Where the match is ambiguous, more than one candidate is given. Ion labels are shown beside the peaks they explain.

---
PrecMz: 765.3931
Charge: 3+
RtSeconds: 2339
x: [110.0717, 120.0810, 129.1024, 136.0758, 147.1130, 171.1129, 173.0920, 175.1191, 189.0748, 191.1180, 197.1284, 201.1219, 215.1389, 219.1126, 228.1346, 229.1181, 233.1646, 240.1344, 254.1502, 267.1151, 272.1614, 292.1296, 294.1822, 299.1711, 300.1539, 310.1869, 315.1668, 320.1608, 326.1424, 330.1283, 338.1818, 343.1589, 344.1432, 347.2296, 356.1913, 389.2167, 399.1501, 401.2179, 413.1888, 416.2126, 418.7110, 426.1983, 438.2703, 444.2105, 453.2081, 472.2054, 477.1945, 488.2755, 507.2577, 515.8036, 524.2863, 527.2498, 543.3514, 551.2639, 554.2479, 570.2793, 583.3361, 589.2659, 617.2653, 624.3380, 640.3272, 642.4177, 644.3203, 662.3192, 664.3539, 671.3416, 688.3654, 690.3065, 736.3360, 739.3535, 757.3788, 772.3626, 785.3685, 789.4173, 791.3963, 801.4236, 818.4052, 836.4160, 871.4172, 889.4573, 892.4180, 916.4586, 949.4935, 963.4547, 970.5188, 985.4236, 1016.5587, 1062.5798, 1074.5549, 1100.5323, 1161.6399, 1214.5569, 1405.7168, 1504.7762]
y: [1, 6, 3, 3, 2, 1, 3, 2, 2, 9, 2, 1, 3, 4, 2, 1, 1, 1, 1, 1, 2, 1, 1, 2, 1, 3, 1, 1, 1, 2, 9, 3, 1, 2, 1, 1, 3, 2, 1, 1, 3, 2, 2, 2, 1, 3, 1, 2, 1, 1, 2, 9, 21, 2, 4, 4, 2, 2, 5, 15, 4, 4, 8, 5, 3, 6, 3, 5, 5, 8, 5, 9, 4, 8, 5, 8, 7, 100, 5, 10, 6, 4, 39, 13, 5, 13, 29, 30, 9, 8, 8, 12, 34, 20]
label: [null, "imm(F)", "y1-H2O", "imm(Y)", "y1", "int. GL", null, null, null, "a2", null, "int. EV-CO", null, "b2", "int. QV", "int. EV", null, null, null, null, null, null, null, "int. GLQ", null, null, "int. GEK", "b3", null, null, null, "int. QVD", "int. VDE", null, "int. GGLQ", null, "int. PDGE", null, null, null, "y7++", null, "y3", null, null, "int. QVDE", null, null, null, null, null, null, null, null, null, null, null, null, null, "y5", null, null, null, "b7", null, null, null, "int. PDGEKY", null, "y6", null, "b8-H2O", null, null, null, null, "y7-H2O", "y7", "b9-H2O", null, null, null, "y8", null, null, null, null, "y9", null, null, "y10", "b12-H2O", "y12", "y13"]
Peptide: AFTDGGLQVDEVILPDGEKYK
Assignment confidence: very strong
Modified residues: none
Theoretical neutral mass: 2293.1478 Da
Explained intensity: 56%
Bonds covered: 13 of 20
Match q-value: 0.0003
Protein match: 3-dehydroquinate synthase, chloroplastic (PPAR00522_LOCUS8480, A0A7S0UXJ1)
Precursor neutral mass: 2293.157 Da
Stretches of unproven order: A1-F2, D4-L7, D10-E11, G17-E18, K19-Y20

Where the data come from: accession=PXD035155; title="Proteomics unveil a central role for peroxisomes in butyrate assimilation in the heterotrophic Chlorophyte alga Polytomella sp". The biological material was derived from Polytomella sp. SAG 198.80. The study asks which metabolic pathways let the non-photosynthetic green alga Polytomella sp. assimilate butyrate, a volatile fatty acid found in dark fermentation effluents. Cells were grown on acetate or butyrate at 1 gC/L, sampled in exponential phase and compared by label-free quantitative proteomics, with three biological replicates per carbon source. Total cell proteins stacked in 12% SDS-PAGE, in-gel trypsin digestion; nanoLC-MS/MS on Ultimate 3000 RSLCnano with C18 column (80 min gradient) and Q Exactive HF; label-free MS1 quantification. Sample conditions: strain: SAG 198.80; material: cells; medium: HBP medium with butyrate (1 gC/L); time: exponential growth phase. Peptides were generated by digestion with trypsin. Recorded on Q Exactive HF.